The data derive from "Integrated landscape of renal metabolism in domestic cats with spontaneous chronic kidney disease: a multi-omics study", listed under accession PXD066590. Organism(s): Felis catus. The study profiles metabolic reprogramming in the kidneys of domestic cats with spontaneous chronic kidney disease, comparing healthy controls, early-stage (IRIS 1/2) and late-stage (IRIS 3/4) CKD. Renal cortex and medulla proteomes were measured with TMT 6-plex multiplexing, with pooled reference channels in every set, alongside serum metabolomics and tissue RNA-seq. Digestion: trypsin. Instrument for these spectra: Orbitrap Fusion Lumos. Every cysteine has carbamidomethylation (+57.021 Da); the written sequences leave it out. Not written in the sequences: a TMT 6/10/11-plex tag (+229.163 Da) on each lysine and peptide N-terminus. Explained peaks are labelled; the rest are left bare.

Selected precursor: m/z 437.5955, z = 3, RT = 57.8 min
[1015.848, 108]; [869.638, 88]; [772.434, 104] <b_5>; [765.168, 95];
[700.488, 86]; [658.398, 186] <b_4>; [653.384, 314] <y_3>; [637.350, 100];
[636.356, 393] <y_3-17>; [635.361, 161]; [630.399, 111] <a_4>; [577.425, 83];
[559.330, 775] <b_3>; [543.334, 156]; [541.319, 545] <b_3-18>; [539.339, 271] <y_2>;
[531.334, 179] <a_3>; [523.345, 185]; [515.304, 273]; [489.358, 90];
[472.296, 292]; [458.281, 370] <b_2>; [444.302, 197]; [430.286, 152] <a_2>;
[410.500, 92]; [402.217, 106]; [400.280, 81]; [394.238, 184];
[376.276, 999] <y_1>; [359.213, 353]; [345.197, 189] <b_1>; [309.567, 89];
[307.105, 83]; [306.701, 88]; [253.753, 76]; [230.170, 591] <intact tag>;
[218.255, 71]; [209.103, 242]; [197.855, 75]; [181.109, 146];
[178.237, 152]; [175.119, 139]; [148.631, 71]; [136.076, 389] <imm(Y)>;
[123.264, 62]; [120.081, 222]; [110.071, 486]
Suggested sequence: DLTVNYK (99%)
PTMs: only the fixed ones
Formula: C54[13C]8H101N11[15N]2O17
Theoretical neutral mass: 1309.7647 Da
Explained intensity: 54%
Order not fixed by the main ion series: none